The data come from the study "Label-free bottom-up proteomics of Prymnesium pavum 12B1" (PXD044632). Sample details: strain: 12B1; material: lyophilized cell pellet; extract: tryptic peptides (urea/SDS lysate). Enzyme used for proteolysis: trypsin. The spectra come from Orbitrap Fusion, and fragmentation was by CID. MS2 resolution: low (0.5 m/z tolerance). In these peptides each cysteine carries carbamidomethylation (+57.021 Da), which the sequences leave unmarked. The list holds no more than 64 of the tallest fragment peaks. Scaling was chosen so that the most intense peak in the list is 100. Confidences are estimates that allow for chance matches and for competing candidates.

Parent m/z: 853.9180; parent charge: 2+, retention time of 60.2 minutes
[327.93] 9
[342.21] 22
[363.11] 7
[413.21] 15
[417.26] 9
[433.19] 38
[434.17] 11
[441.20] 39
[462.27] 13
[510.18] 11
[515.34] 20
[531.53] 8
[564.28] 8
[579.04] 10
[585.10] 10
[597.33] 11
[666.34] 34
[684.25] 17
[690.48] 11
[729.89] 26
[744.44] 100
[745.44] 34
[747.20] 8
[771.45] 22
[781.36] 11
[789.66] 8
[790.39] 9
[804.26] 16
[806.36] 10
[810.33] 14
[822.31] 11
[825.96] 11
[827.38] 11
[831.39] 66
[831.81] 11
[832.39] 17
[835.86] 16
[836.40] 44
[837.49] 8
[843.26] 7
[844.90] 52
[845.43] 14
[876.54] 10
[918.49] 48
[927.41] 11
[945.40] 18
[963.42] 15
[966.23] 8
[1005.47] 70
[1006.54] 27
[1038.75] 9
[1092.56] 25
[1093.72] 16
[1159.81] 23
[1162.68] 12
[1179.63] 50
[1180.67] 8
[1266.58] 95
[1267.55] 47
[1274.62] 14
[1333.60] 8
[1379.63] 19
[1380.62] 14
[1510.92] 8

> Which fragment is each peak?
| m/z | ion |
|---|---|
| 433.19 | y4 |
| 744.44 | y7 +PTL |
| 831.39 | y8 +S |
| 918.49 | y9 +S |
| 1005.47 | y10 +S |
| 1092.56 | y11 +S |
| 1179.63 | y12 +S |
| 1266.58 | y13 +S |
| 1379.63 | y14 +I |
| 690.48 | y14²⁺ |
| 441.20 | b4 |
| 876.54 | b9 |
| 963.42 | b10 +S |
| 1274.62 | b13 +PTL |
| 510.18 | b5-H2O |
| 597.33 | b6-H2O |
| 684.25 | b7-H2O |
| 771.45 | b8-H2O |
| 945.40 | b10-H2O |
| 413.21 | a4 |
| 1333.60 | a14 |
| 844.90 | precursor-H2O²⁺ |
| 434.17 | y4 iso1 |
| 745.44 | y7 iso1 |
| 1006.54 | y10 iso1 |
| 1093.72 | y11 iso1 |
| 1180.67 | y12 iso1 |
| 1267.55 | y13 iso1 |
| 1380.62 | y14 iso1 |

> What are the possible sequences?
- VPMISSSSSSPTLSNGR	99%

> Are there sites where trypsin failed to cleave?
None present.